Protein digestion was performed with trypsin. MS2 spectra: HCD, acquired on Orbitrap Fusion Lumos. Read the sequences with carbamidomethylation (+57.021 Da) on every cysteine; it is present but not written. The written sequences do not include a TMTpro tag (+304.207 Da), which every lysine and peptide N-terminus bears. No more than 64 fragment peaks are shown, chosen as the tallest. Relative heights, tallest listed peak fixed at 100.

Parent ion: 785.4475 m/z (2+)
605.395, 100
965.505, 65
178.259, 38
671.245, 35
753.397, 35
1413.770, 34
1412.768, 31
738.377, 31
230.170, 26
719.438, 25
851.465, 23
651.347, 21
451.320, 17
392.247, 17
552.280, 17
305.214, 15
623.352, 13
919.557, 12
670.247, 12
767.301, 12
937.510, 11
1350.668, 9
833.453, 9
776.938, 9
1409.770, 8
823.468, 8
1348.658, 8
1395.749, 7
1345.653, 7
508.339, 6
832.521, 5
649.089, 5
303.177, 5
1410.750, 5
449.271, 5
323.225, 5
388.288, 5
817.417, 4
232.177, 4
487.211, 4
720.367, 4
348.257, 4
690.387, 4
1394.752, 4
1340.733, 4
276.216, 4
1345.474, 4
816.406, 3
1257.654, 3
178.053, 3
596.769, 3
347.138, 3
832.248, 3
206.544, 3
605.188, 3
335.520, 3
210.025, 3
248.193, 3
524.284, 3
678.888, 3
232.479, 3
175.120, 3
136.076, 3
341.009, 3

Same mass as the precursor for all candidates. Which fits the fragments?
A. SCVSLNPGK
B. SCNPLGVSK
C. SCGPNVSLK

Best fit: A
Matching b and y ions: 12 for A, 3 for B and 3 for C.

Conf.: very strong
Peak labels: 305.214 is cleaved tag; 347.138 is int CVS; 392.247 is b1; 451.320 is y1; 508.339 is y2; 524.284 is a2; 552.280 is b2; 605.395 is y3; 623.352 is a3; 651.347 is b3; 719.438 is y4; 720.367 is b4-H2O; 738.377 is b4; 776.938 is precursor-NH3++; 823.468 is a5; 832.521 is y5; 833.453 is b5-H2O; 851.465 is b5; 919.557 is y6; 937.510 is a6; 965.505 is b6